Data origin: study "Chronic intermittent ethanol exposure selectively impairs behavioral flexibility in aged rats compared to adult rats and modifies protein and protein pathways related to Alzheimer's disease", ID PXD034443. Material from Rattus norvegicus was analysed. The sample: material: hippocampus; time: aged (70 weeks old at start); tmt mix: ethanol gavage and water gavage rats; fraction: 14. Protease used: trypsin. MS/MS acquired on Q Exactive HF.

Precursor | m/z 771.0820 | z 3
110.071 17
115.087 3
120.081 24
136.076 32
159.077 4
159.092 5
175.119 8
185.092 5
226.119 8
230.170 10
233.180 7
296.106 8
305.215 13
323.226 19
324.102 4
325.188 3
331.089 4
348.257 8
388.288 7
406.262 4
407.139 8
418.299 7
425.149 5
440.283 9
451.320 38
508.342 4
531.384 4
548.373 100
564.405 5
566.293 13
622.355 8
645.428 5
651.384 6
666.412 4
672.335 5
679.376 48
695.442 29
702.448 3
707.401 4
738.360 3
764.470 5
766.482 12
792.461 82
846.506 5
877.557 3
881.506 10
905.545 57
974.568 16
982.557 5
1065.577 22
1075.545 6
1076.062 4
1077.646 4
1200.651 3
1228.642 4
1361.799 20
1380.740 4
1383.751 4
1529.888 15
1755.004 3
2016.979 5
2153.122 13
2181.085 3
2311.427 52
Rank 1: [TMTpro]-TC[Carbamidomethyl]LLIC[Carbamidomethyl]YTTN[Deamidated]AFPK[TMTpro] (prob. 0.99)
Mass error: -0.3 ppm
Intensity explained: 63%
Bond coverage: 13 of 13
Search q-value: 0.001
Protein's organism: Rattus norvegicus
Order taken from the database: none
Annotation:
m/z 120.08: imm F
m/z 136.08: imm Y
m/z 296.11: internal C[Carbamidomethyl]Y-CO
m/z 305.22: whole tag
m/z 324.10: internal C[Carbamidomethyl]Y
m/z 406.26: b1
m/z 407.14: internal C[Carbamidomethyl]YT-H2O
m/z 425.15: internal C[Carbamidomethyl]YT
m/z 451.32: y1
m/z 548.37: y2
m/z 566.29: b2
m/z 651.38: a3
m/z 679.38: b3
m/z 695.44: y3
m/z 764.47: a4
m/z 766.48: y4
m/z 792.46: b4
m/z 877.56: a5
m/z 881.51: y5
m/z 905.55: b5
m/z 982.56: y6
m/z 1065.58: b6
m/z 1200.65: a7
m/z 1228.64: b7